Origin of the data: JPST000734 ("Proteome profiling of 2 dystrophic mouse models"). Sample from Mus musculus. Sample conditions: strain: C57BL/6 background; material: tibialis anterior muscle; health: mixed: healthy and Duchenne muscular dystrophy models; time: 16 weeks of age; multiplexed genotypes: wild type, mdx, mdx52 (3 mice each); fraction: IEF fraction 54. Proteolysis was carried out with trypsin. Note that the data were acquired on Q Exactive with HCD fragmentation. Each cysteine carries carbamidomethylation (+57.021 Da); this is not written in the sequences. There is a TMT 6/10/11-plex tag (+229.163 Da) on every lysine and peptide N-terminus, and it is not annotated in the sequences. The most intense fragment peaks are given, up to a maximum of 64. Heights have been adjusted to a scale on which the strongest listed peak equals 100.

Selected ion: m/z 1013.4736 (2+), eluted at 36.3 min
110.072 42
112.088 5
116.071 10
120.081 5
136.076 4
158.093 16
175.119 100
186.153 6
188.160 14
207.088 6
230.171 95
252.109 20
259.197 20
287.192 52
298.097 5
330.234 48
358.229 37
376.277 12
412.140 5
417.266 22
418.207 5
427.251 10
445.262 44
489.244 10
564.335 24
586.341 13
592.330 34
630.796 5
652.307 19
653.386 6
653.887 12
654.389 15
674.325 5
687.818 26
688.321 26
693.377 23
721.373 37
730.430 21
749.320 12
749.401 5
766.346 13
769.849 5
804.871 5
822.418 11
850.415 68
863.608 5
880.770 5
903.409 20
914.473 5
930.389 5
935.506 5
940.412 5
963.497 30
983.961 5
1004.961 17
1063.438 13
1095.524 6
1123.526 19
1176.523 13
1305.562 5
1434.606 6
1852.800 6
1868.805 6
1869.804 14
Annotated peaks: 110.072 (imm. H), 112.088 (imm. R-NH3), 120.081 (imm. F), 136.076 (imm. Y), 158.093 (y1-NH3), 175.119 (y1), 230.171 (tag ion), 252.109 (int(HN)), 259.197 (a1), 287.192 (b1), 298.097 (int(CH)), 330.234 (a2), 358.229 (b2), 412.140 (int(CHN)), 417.266 (a3), 418.207 (y3), 427.251 (b3-H2O), 445.262 (b3), 489.244 (y4), 564.335 (a4), 592.330 (b4), 630.796 (b9^2), 652.307 (y5), 687.818 (b10^2), 688.321 (b10^2 isotope), 693.377 (a5), 721.373 (b5), 749.320 (y6-NH3), 766.346 (y6), 804.871 (b12^2), 822.418 (a6), 850.415 (b6), 903.409 (y7), 935.506 (a7), 963.497 (b7), 1004.961 (p-NH3^2), 1063.438 (y8), 1123.526 (b8), 1176.523 (y9), 1305.562 (y10), 1434.606 (y11)
Best candidate: GASFEELCHNYAQDR
P(correct): 99%
Next best: n/a
PTMs: only the fixed ones | Monoisotopic mass: 2024.9213 Da | Share of listed intensity explained: 84% | Cleavages seen: 13 of 14 | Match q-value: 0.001 | Observed mass: 2024.933 Da | Order taken from the database: Q13-D14